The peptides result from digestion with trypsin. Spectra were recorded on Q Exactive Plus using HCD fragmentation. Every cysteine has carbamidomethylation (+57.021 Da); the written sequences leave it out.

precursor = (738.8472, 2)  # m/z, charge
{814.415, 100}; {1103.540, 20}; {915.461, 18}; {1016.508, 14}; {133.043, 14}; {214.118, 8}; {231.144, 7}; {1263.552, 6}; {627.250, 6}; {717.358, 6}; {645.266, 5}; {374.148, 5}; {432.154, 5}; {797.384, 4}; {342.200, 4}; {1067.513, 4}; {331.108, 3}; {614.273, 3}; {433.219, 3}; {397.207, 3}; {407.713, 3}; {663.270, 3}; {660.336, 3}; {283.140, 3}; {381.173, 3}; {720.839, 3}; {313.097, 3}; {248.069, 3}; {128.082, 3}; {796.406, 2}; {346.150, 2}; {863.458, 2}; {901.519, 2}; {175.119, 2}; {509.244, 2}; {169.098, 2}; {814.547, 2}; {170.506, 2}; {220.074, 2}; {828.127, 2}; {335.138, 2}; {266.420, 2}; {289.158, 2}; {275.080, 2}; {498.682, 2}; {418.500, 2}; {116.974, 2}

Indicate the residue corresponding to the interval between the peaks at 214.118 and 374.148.
Delta = 160.030; match: cysteine (C) with carbamidomethylation (residue mass 160.031).

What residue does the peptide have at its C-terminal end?
That is arginine (R).

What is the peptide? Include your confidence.
GGVCSTTPGGGLSGNR (0.99)

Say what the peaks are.
133.04 imm(C(cam))
175.12 y1
214.12 b3
220.07 int CS-28
248.07 int CS
289.16 y2
374.15 b4
407.71 y9^2
433.22 y4
645.27 b7-18
660.34 y7
663.27 b7
717.36 y8
796.41 y9-18
797.38 y9-17
814.42 y9
915.46 y10
1016.51 y11
1103.54 y12
1263.55 y13

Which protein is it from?
Uncharacterized protein (Mp_7g05260, A0AAF6BWC6), residues 78 to 93.

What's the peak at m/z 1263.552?
m/z 1263.552 is due to y13, that is, the last 13 residues (CSTTPGGGLSGNR), charge 1+.